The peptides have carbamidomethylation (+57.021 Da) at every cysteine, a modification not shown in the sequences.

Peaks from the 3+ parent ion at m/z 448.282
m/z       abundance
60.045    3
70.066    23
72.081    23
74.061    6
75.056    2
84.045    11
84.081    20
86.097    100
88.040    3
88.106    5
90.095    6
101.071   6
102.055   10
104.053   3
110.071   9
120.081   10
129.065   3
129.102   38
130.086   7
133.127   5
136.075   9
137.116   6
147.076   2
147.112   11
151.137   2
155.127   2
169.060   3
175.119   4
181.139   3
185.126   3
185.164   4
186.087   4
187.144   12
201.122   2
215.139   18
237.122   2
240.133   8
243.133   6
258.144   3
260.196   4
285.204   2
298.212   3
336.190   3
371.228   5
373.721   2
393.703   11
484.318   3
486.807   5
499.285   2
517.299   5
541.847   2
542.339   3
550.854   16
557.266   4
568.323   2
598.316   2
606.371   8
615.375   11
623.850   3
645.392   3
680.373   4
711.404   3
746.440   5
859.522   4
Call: LEKLLTKEQLK (confidence 99%)
Cleavages seen: 9 of 10 | Neutral mass: 1341.824 Da | Residues whose order the peaks leave open: E8-Q9
Peaks accounted for:
- 147.112: y1 +K
- 74.061: y1^2
- 260.196: y2 +L
- 517.299: y4 +EQ
- 645.392: y5 +K
- 746.440: y6 +T
- 373.721: y6^2
- 859.522: y7 +L
- 486.807: y8^2 +L
- 550.854: y9^2 +K
- 615.375: y10^2 +E
- 243.133: b2 +LE
- 371.228: b3 +K
- 129.102: y1-H2O
- 130.086: y1-NH3
- 499.285: y4-H2O
- 541.847: y9-H2O^2
- 542.339: y9-NH3^2
- 606.371: y10-H2O^2
- 215.139: a2
- 240.133: int. EK-H2O
- 258.144: int. EK
- 84.045: imm E-H2O
- 84.081: imm K-NH3
- 86.097: imm L/I
- 101.071: imm Q
- 102.055: imm E

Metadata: Source organism: Homo sapiens. Sample conditions: strain: U2OS; material: cells; extract: membrane fraction; method: SILAC labelling, Q Exactive. The protease here was trypsin. Fragmentation used: HCD.